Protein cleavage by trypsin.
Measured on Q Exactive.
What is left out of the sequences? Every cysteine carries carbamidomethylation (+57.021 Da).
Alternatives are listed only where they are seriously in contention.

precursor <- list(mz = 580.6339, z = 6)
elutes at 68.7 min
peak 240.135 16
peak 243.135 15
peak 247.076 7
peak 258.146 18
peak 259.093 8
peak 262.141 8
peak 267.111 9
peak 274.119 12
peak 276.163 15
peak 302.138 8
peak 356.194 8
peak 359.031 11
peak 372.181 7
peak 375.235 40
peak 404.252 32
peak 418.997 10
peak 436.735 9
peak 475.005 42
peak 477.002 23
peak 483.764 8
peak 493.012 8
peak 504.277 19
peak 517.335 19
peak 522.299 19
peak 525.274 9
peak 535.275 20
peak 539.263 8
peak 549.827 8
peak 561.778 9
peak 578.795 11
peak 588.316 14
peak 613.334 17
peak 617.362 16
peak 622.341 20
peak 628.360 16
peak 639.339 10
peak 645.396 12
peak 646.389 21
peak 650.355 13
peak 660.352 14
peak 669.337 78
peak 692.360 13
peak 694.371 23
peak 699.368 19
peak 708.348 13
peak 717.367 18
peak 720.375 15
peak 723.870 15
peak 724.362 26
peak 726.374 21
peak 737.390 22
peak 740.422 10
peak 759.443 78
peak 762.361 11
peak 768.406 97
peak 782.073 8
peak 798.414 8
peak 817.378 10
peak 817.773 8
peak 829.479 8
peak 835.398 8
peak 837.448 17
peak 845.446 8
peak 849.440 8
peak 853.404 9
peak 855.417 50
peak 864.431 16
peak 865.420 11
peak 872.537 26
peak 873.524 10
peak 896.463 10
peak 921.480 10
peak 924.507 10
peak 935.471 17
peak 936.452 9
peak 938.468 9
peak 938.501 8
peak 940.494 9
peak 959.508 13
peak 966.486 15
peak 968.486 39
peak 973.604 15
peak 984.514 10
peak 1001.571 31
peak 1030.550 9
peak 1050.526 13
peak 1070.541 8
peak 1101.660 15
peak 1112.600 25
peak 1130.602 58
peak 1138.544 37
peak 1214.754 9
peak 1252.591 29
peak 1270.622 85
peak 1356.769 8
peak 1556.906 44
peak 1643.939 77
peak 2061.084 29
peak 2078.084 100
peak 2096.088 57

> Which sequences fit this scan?
MDKLTHEITSNIEEDHTKLIEEINQIKEK
Assignment confidence: very high, 99%

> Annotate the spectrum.
243.135	internal EI
247.076	b2
258.146	y2-H2O
259.093	internal EE
267.111	internal HE
356.194	internal INQ
372.181	internal IEE
404.252	y3
517.335	y4
535.275	b9²⁺
578.795	b10²⁺
613.334	y15³⁺
622.341	y10²⁺
628.360	y5-NH3
645.396	y5
692.360	b12²⁺
699.368	y17³⁺
708.348	b18³⁺
726.374	b6
759.443	y6
855.417	b7
872.537	y7
940.494	a8
968.486	b8
1001.571	y8
1112.600	y9-H2O
1130.602	y9
1138.544	b10-H2O
1252.591	b11-H2O
1270.622	b11
1356.769	y11
2078.084	y17-H2O
2096.088	y17

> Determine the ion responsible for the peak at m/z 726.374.
Peak m/z 726.374 -> b6: the first 6 residues (MDKLTH), charge 1+.

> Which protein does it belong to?
Mitochondrial 37S ribosomal protein MRPS17 (CAALFM_C400660WA, Q59SJ6), residues 127 to 155.

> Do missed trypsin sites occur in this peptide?
n = 3; after K3, K18 and K27.

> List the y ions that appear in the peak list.
y3, y4, y5, y6, y7, y8, y9, y10, y11, y15 and y17.